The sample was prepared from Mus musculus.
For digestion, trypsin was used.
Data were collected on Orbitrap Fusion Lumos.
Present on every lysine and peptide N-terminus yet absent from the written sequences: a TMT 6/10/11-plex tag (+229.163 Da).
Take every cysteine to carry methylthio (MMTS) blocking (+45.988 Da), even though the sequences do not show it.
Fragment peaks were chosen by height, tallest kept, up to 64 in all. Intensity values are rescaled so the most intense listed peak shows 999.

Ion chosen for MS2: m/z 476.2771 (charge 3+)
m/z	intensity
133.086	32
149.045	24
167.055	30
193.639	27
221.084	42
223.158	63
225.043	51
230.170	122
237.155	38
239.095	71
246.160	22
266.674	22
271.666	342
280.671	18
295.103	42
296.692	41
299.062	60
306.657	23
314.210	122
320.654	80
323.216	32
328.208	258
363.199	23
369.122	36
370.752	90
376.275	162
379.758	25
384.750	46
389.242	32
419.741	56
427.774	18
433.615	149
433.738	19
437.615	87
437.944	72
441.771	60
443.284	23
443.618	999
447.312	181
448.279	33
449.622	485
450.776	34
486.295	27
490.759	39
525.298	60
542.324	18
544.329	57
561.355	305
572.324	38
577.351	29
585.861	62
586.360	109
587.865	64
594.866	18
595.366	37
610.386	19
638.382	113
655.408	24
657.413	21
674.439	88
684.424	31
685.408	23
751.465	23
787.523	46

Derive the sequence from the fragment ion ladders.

The precursor at m/z 476.2771 with charge 3+ has a neutral mass of 1425.809 Da.

y series (read from the C-terminus; start 19.018, water plus a proton):
y1 376.275: +357.257 = K(+229.16)
y2 447.312: +71.037 = A
y3 561.355: +114.043 = N
y4 674.439: +113.084 = L/I
y5 787.523: +113.084 = L/I
MH+ exceeds the last y ion by 639.29, corresponding to unidentified residues

Result: [639.29]LLNAK, incomplete where a mass is shown. Read L as L or I.

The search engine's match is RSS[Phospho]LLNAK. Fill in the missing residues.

639.29: [TMT6plex]-RSS[Phospho], 639.294 by calculation
The peptide's calculated mass is 1425.811 Da.

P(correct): 0.90
Alternatives: RS[Phospho]SLLNAK, 0.10
Labelled peaks (top candidate): 193.639 [b(1)++]; 230.170 [tag ion]; 237.155 [b(2)++]; 271.666 [b(3)-H3PO4++]; 320.654 [b(3)++]; 328.208 [b(4)-H3PO4++]; 376.275 [y(1)]; 384.750 [b(5)-H3PO4++]; 433.738 [b(5)++]; 441.771 [b(6)-H3PO4++]; 443.618 [p-H3PO4+++]; 447.312 [y(2)]; 490.759 [b(6)++]; 542.324 [b(3)-H3PO4]; 544.329 [y(3)-NH3]; 561.355 [y(3)]; 655.408 [b(4)-H3PO4]; 657.413 [y(4)-NH3]; 674.439 [y(4)]; 787.523 [y(5)]